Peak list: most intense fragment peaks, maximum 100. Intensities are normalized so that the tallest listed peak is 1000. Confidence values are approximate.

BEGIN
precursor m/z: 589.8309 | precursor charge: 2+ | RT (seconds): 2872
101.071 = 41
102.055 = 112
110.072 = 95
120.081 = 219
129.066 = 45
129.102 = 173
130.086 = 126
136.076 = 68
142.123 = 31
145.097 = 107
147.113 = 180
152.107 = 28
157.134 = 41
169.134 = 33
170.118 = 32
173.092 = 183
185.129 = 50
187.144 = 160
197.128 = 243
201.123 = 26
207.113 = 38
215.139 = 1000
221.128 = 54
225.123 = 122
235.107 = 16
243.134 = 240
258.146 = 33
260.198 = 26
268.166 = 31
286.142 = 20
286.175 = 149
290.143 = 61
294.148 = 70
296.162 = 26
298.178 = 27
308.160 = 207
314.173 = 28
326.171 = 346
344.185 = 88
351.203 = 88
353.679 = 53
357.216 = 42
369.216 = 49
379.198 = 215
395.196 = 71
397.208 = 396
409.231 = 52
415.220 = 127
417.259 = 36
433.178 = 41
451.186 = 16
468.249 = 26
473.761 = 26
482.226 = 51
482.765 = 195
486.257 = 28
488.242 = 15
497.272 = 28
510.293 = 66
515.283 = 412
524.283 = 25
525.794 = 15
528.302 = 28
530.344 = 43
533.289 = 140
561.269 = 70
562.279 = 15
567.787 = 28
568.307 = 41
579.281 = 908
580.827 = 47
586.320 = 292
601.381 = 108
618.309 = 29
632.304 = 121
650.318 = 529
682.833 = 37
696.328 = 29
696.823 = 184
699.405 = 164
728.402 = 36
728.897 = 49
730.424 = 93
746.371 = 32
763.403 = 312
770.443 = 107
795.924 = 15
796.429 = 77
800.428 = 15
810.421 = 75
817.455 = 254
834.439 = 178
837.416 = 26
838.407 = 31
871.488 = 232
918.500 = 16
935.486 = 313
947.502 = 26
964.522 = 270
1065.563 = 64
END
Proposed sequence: LTFSEAIRNK (99%)
Chemical formula: C52H87N15O16
Bond coverage: 9 of 9
From protein: Glutamate receptor 4 (Gria4, Q9Z2W8)
Residues: 849-858
Observed mass: 1177.647 Da
Order not fixed by the main ion series: none
Peak identities: imm(E) 102.055 | imm(F) 120.081 | y1-H2O 129.102 | y1-NH3 130.086 | y1 147.113 | a2 187.144 | b2-H2O 197.128 | b2 215.139 | int. EAI-H2O 296.162 | int. EAI 314.173 | y7++ 409.231 | y3 417.259 | y8-H2O++ 473.761 | y8++ 482.765 | y9-H2O++ 524.283 | y4 530.344 | y9++ 533.289 | precursor-H2O++ 580.827 | y5 601.381 | y6 730.424 | y7-NH3 800.428 | y7 817.455 | b8 918.500 | y8-NH3 947.502 | y8 964.522 | y9 1065.563
Likely interfering peptide: EITALAPSTM[+15.9949]K, 2+, precursor 589.31. Ions: b2 243.134 | y2 294.148 | b3 344.185 | y3 395.196 | b4 415.220 | y4 482.226 | b5 528.302 | y5 579.281 | y6 650.318 | y7 763.403 | y8 834.439 | y9 935.486

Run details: Sample source (organism): Mus musculus. Recorded for this sample: strain: C57BL/10J; extract: SDS lysate, MED FASP LysC and trypsin digest. The proteins had been digested by trypsin. Setup: Q Exactive HF, HCD.